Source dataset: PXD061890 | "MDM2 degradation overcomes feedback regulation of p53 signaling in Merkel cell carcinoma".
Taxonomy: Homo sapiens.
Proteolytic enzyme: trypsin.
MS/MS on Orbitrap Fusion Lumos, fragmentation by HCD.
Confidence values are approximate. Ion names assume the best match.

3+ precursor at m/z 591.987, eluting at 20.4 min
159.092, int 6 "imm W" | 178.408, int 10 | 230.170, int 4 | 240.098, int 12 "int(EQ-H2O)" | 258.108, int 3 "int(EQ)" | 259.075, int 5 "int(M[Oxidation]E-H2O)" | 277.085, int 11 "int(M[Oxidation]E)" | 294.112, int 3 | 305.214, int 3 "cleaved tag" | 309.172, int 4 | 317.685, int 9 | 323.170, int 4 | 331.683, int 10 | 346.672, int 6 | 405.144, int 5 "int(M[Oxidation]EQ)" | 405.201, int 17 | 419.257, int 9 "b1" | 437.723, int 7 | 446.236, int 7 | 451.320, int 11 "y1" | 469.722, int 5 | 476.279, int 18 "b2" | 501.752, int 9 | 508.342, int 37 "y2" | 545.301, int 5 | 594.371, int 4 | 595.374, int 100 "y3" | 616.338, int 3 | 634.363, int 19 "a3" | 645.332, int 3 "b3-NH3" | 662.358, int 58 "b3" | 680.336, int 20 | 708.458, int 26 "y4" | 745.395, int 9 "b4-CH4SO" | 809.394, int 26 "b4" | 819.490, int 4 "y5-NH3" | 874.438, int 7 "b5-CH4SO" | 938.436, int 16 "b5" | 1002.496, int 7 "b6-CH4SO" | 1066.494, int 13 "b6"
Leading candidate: [TMTpro]-NGWM[Oxidation]EQISGK[TMTpro] - secure
Chemical formula: C65[13C]14H126N16[15N]4O23S | Theoretical neutral mass: 1772.9377 Da | Backbone bonds with an ion: 9 of 9 | Species: Homo sapiens | Order taken from the database: none